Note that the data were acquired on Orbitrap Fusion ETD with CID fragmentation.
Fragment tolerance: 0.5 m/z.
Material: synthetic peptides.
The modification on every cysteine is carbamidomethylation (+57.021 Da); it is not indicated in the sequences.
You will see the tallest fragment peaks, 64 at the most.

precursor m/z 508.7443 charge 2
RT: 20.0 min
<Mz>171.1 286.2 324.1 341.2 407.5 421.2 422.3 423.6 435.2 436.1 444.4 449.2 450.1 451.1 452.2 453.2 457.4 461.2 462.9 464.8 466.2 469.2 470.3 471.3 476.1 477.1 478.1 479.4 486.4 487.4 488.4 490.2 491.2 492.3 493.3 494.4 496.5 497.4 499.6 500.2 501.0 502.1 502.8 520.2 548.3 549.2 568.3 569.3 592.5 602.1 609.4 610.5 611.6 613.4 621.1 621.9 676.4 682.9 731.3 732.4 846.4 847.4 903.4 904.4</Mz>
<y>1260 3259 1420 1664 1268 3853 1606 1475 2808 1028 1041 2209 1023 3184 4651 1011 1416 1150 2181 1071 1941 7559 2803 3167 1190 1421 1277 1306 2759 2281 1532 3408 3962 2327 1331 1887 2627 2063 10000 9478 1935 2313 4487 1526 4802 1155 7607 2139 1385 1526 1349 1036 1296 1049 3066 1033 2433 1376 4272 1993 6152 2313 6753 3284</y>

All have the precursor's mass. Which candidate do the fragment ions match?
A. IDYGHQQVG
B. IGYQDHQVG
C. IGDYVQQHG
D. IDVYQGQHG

Answer: C
Matched b and y ions stand at 6 for A, 8 for B, 14 for C and 6 for D.

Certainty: confident
Ions assigned: 171.1 b2, 286.2 b3, 324.1 y3-NH3, 341.2 y3, 449.2 b4, 452.2 y8 2+, 469.2 y4, 470.3 y4 M+1, 471.3 b8 2+, 499.6 precursor-H2O 2+, 548.3 b5, 549.2 b5 M+1, 568.3 y5, 569.3 y5 M+1, 676.4 b6, 731.3 y6, 732.4 y6 M+1, 846.4 y7, 847.4 y7 M+1, 903.4 y8, 904.4 y8 M+1